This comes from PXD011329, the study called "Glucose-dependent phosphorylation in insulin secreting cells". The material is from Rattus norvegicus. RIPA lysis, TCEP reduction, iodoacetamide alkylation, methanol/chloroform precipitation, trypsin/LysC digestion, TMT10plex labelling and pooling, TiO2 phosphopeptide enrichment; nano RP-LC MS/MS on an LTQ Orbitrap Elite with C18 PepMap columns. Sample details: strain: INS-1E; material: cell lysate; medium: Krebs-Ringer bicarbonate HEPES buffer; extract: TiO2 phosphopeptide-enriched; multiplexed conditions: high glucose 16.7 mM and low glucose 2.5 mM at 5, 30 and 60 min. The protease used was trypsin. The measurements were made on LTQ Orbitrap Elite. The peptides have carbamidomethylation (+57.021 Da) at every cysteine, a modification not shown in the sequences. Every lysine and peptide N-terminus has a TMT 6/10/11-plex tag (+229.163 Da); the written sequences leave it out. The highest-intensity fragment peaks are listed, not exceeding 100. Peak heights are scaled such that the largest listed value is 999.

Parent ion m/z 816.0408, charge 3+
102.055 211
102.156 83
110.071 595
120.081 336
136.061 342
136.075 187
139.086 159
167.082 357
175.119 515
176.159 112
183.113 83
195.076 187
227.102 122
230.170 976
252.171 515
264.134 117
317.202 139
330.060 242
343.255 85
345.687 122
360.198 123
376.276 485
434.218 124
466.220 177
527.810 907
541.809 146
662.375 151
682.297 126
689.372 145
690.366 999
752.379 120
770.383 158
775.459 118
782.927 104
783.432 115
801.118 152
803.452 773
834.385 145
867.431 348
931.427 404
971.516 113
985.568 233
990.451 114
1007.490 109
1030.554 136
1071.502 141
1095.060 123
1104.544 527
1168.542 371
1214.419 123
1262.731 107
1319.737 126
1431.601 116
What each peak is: y1 +R = 175.119 | y3 +GQ = 360.198 | y7 = 834.385 | y8 +P = 931.427 | y8^2+ = 466.220 | y12^2+ = 682.297 | b1 +S = 317.202 | b4 +PFE = 690.366 | b5 +I = 803.452 | y7-CH4SO = 770.383 | y8-CH4SO = 867.431 | y8-CH4SO^2+ = 434.218 | y10-H3PO4 = 1071.502 | y11-H3PO4 = 1168.542 | b7-H3PO4 = 985.568 | a4 = 662.375 | a5 = 775.459 | imm. E = 102.055 | imm. F = 120.081 | cleaved tag = 230.170
Call: SPFEIIS(ph)PPAS(ph)PPEM(ox)TGQR
Conf.: 99%
Chemical formula: C98[13C]4H163N24[15N]O38P2S; Error: +4.7 ppm; Bonds covered: 8 of 18; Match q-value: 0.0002; Precursor neutral mass: 2445.101 Da; Order taken from the database: P2-E4, I6-S7, P8-S11, P13-T16, G17-Q18